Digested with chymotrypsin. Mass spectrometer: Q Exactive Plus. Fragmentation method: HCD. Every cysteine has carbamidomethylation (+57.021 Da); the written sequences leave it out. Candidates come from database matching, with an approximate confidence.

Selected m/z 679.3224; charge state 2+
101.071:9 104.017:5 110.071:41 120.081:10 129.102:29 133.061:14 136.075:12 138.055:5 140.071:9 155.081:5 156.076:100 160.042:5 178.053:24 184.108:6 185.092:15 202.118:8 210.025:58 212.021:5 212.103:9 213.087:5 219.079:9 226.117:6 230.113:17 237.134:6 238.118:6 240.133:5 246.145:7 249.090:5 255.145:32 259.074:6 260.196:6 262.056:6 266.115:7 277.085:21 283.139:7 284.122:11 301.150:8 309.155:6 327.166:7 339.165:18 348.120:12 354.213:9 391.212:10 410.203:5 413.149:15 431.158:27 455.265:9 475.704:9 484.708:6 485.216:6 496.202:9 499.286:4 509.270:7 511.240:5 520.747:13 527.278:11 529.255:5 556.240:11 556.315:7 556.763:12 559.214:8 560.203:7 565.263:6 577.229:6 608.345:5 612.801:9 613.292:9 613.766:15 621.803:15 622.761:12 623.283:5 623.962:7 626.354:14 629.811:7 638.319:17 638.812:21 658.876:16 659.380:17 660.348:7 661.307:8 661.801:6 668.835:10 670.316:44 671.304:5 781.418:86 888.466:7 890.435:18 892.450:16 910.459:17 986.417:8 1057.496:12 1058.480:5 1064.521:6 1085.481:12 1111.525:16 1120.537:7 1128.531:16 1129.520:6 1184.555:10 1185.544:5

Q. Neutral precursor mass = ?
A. (m/z − 1.00728) × 2 = 1356.630 Da.

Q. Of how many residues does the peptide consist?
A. A total of 12 residues.

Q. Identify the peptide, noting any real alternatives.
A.
1. QTAM(+15.99)EPQTTVVH [99%]

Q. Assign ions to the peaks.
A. [(156.08, "y1"), (781.42, "y7"), (670.32, "precursor-H2O++"), (110.07, "H immonium"), (255.15, "y2"), (431.16, "b4-NH3"), (277.09, "int(M(+15.99)E)"), (910.46, "y8"), (230.11, "b2"), (892.45, "y8-H2O"), (1128.53, "y10"), (626.35, "int(PQTTVV)"), (348.12, "int(AM(+15.99)E)"), (1057.50, "y9"), (1085.48, "b10-H2O"), (284.12, "b3-NH3"), (527.28, "int(PQTTV)"), (1184.56, "b11-H2O"), (391.21, "y7++"), (101.07, "a1"), (455.27, "y4"), (212.10, "b2-H2O"), (219.08, "int(AM(+15.99))"), (354.21, "y3"), (301.15, "b3"), (986.42, "b9-H2O"), (559.21, "b5-H2O"), (202.12, "a2"), (327.17, "int(PQT)"), (283.14, "b3-H2O"), (560.20, "b5-NH3"), (237.13, "y2-H2O"), (309.16, "int(PQT-H2O)"), (259.07, "int(M(+15.99)E-H2O)"), (577.23, "b5"), (226.12, "int(PQ)"), (1185.54, "b11-NH3"), (213.09, "b2-NH3"), (529.26, "y9++"), (249.09, "int(M(+15.99)E-CO)")]

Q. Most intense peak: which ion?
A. The identity of the m/z 156.076 peak is y1: the last residue (H), charge 1+.